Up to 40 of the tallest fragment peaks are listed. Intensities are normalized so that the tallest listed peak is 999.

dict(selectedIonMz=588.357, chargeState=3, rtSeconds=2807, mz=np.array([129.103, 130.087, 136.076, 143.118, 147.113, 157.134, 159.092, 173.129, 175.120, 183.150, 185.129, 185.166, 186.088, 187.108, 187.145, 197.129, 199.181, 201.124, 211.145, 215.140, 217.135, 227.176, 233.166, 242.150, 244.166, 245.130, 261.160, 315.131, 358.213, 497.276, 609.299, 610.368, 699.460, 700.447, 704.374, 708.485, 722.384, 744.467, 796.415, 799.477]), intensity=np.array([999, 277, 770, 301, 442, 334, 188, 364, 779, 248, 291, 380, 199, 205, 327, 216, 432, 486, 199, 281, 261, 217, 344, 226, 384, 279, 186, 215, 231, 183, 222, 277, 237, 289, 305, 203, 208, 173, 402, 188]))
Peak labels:
  129.10 y_1-H2O
  130.09 y_1-NH3
  147.11 y_1
  244.17 y_2
  497.28 b_5
  610.37 b_6
  799.48 y_7
Ranking:
1) SPLQAILQLGQELKPK (good)
PTMs: none; Calculated mass: 1762.0353 Da; Cleavages seen: 5 of 15; Protein: Huntingtin-interacting protein 1-related protein (HIP1R, H0V9G0); Taxon: Cavia porcellus; Order not fixed by the main ion series: S1-A5, L7-L9, G10-K14

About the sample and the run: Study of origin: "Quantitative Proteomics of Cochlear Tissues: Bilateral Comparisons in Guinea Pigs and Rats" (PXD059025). The study's record names Rattus norvegicus and Cavia porcellus. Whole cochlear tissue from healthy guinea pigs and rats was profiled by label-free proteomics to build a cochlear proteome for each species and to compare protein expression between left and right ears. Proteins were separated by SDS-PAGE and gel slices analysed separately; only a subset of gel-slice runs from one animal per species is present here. Experimental condition: run type: fraction series; material: cochlea (whole tissue); health: healthy; extract: SDS-PAGE in-gel trypsin digest; fraction: gel slice 4. Digested with trypsin. Fragment spectra were generated by HCD and measured on Q Exactive.